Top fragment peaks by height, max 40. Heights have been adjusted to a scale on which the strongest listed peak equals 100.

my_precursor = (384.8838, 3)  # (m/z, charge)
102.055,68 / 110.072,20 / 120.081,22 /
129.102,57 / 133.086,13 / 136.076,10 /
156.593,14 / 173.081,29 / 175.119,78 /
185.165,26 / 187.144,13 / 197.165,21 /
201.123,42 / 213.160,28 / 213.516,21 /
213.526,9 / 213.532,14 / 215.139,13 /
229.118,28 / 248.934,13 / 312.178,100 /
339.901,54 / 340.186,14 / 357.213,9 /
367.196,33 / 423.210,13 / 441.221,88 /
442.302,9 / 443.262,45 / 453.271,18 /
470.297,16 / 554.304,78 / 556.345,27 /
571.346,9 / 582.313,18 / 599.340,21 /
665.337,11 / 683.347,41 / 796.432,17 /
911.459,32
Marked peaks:
102.055: imm(E)
110.072: imm(H)
156.593: y2++
175.119: y1
201.123: int ID-CO
229.118: int ID
312.178: y2
340.186: b3-NH3
357.213: b3
423.210: y3-H2O
441.221: y3
442.302: a4
453.271: b4-NH3
470.297: b4
554.304: y4
571.346: a5
582.313: b5-NH3
599.340: b5
665.337: y5-H2O
683.347: y5
796.432: y6
911.459: y7
Assignment: KIDLELEHR, 99%
PTMs: none
Formula: C50H85N15O16
Error: -0.3 ppm
Share of listed intensity explained: 62%
Backbone bonds with an ion: 7 of 8
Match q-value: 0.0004
Observed mass: 1151.630 Da

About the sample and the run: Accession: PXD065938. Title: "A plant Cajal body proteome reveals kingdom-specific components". The sample material stems from Nicotiana benthamiana. The sample: material: leaf; extract: streptavidin-enriched biotinylated proteins; treatment: biotin labelling; method: Q Exactive HF, top7; pooled peak list. enzyme=trypsin. Peaks come from MaxQuant's processed lists, in which most multiply charged fragments are given as 1+.